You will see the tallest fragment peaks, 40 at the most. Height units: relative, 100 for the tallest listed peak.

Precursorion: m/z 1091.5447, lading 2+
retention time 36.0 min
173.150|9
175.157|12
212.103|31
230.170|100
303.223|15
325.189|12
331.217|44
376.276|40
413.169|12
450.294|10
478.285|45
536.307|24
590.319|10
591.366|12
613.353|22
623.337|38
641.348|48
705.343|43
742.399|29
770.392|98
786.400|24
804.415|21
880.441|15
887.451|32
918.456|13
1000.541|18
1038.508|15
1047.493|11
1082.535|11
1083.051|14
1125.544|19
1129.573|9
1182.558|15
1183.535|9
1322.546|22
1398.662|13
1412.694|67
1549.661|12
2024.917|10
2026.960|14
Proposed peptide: [TMT6plex]-TFYEPGEEITYSC[Carbamidomethyl]K[TMT6plex] (99%)
PTMs: a TMT 6/10/11-plex tag on the N-terminus, carbamidomethylation on C13 and a TMT 6/10/11-plex tag on K14
Elemental formula: C93[13C]8H150N18[15N]2O31S
Calculated mass: 2181.0706 Da
Cleavages seen: 11 of 13
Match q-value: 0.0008
Organism: Homo sapiens
Order taken from the database: P5-E7
What each peak is:
cleaved tag 230.170
a(1)+ 303.223
b(1)+ 331.217
y(1)+ 376.276
int(EPGE) 413.169
a(2)+ 450.294
b(2)+ 478.285
y(2)+ 536.307
a(3)+ 613.353
y(3)+ 623.337
b(3)+ 641.348
a(4)+ 742.399
b(4)+ 770.392
y(4)+ 786.400
y(5)+ 887.451
y(6)+ 1000.541
parent-H2O++ 1082.535
y(7)+ 1129.573
b(8)+ 1182.558
y(10)+ 1412.694

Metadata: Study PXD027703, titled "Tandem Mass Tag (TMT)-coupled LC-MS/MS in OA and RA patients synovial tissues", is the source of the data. organism=Homo sapiens. Sample conditions: run type: fraction series; material: synovial tissue; mixed groups: rheumatoid arthritis pools and osteoarthritis pools; extract: high pH reversed-phase peptide fraction. Proteins were cut into peptides with trypsin. Acquisition details: instrument Q Exactive, fragmentation HCD.